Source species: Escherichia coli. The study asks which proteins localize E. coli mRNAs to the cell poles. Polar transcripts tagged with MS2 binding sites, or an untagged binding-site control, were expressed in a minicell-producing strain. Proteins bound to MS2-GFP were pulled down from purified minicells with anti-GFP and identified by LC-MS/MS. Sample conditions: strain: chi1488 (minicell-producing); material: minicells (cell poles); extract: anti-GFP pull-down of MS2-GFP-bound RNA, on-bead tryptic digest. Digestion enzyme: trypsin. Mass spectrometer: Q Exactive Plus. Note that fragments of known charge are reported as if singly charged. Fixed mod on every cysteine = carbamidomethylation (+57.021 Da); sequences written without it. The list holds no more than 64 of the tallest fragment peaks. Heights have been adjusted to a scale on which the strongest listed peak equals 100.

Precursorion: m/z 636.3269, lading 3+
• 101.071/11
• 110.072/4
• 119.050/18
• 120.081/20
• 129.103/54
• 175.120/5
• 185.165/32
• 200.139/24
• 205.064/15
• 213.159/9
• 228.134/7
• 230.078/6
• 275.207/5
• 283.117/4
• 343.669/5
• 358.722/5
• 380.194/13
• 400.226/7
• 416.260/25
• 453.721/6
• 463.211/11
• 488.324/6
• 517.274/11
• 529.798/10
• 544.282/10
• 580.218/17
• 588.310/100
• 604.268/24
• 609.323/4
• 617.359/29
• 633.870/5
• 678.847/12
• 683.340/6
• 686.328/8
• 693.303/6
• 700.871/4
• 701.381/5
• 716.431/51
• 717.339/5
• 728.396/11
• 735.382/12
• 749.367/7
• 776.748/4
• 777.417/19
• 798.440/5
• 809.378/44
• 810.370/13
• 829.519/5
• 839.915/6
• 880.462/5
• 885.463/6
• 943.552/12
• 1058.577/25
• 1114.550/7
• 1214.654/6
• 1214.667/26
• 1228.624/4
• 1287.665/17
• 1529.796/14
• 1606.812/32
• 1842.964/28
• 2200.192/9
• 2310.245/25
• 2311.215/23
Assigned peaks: 275.21 -> y2; 488.32 -> y4; 617.36 -> y5; 716.43 -> y6; 358.72 -> y6++; 829.52 -> y7; 943.55 -> y8; 1058.58 -> y9; 529.80 -> y9++; 1214.67 -> y11; 880.46 -> y16++; 205.06 -> b2; 580.22 -> b5; 693.30 -> b6; 129.10 -> y1-H2O; 686.33 -> b7-CH4SO; 120.08 -> imm. F
Putative peptide: M[+15.9949]GFNNLGVDNLVENVKK (0.99)
PTMs: oxidation on M1 | Chemical formula: C82H135N23O27S | Precursor mass error: -1.6 ppm | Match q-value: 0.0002